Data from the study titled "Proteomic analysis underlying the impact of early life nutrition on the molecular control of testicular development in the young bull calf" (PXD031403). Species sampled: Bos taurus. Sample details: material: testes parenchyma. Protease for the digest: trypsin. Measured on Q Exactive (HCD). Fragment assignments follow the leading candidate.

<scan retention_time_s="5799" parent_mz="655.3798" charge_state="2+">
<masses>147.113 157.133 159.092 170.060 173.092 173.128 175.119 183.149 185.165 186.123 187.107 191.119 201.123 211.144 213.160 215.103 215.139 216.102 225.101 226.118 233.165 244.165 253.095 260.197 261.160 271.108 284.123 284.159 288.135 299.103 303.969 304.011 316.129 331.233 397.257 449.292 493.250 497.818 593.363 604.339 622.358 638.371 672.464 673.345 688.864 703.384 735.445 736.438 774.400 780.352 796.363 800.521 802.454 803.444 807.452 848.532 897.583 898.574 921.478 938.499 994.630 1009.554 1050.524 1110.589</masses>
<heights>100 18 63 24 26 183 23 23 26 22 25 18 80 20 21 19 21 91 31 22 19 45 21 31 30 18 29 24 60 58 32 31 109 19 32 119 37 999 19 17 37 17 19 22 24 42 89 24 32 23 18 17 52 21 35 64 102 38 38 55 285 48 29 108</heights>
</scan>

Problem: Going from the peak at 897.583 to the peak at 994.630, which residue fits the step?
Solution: The gap equals 97.047 and corresponds to proline (P), which has a residue mass of 97.053.

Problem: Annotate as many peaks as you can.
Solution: y1 (147.113), y2 (260.197), y6 (672.464), y7 (800.521), y8 (897.583), y8++ (449.292), y9 (994.630), y9++ (497.818), b2 (316.129), a2 (288.135), int. VL-CO (185.165), int. SV (187.107), int. VL (213.160), int. PQ (226.118), int. PPQLSV (622.358), imm W (159.092)

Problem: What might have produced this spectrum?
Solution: WEPPQLSVLIK
Confidence in the match: high
Likely co-fragmented peptide: TVTAMDVVYALK, charge 2, m/z 655.86; its peaks: b2 (201.123), y3 (331.233), y5 (593.363), y8 (938.499), y10 (1110.589)